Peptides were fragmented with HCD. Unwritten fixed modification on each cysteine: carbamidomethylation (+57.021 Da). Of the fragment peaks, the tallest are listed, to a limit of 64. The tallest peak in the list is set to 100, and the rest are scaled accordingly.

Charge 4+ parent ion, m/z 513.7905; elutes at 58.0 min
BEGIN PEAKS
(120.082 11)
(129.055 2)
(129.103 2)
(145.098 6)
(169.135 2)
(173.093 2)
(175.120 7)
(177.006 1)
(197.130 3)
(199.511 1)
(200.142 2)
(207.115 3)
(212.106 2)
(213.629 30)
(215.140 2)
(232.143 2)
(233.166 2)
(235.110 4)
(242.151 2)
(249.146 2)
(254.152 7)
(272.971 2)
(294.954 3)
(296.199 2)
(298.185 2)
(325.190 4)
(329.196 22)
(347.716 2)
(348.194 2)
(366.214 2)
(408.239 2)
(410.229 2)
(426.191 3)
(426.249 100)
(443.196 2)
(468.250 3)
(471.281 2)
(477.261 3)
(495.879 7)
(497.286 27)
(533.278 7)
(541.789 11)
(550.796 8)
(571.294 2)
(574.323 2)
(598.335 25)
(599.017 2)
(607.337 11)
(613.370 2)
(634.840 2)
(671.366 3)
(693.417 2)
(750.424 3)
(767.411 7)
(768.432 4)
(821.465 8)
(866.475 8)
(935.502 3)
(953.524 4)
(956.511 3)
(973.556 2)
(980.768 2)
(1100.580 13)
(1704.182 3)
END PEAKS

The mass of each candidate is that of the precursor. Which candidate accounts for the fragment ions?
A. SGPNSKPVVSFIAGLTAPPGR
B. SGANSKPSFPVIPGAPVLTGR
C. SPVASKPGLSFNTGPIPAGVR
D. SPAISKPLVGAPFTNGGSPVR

A
b and y ions that find a matching peak: 19 for A, 2 for B, 1 for C and 1 for D.

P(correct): 0.99
Assigned peaks: {"120.08": "immonium F", "145.10": "internal TA-CO", "169.14": "internal PV-CO", "173.09": "internal TA", "175.12": "y1", "197.13": "internal PV", "207.12": "internal SF-CO", "212.11": "internal PN", "213.63": "y4^2", "215.14": "internal LT", "232.14": "y2", "235.11": "internal SF", "242.15": "internal IAG", "249.15": "y5^2", "296.20": "internal PVV", "329.20": "y3", "348.19": "internal SFI", "408.24": "y4-H2O", "426.25": "y4", "443.20": "b5", "468.25": "b10-H2O^2", "477.26": "b10^2", "497.29": "y5", "541.79": "b11-H2O^2", "550.80": "b11^2", "571.29": "b6", "598.34": "y6", "607.34": "b12^2", "671.37": "b14^2", "693.42": "y7-H2O", "750.42": "y8-H2O", "767.41": "b8", "768.43": "y8", "821.47": "y9-H2O", "866.48": "b9", "935.50": "b10-H2O", "953.52": "b10", "1100.58": "b11"}